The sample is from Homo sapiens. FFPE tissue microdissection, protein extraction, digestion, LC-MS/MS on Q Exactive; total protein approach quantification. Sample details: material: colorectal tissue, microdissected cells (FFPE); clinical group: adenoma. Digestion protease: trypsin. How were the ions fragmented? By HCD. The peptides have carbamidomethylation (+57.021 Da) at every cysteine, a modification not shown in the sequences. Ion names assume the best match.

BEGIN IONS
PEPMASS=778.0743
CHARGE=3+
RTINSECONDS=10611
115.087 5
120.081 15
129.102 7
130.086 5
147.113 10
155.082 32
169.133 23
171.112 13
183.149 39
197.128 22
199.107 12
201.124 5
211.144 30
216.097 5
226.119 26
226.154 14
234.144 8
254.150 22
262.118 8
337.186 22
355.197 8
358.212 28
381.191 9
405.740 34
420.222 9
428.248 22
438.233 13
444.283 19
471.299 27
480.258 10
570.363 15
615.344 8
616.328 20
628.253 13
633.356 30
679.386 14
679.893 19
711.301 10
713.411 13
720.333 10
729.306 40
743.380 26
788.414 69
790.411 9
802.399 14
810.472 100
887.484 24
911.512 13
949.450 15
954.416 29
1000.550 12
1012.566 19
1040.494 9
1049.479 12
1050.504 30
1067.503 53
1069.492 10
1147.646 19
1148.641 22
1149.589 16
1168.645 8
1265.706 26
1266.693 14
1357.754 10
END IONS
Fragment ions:
810.472  y8
1067.503  b9
729.306  b6
405.740  y8++
633.356  y13++
954.416  b8
1265.706  y13
254.150  int(PGV)
444.283  y4
1012.566  y10
911.512  y9
628.253  int(PPCCL)
171.112  a2
713.411  y7
1049.479  b9-H2O
199.107  b2
711.301  b6-H2O
147.113  y1
355.197  int(PGVT)
1168.645  y12
234.144  y2
129.102  y1-H2O
130.086  y1-NH3
Rank 1: TPPCCLPQIPGVTTPPTAPLSK, 99%
Monoisotopic mass: 2331.1967 Da
Share of listed intensity explained: 40%
Bond coverage: 12 of 21
Organism: Homo sapiens
Residues whose order the peaks leave open: T1-P2, P3-L6, P7-Q8, G11-V12, P16-A18, P19-L20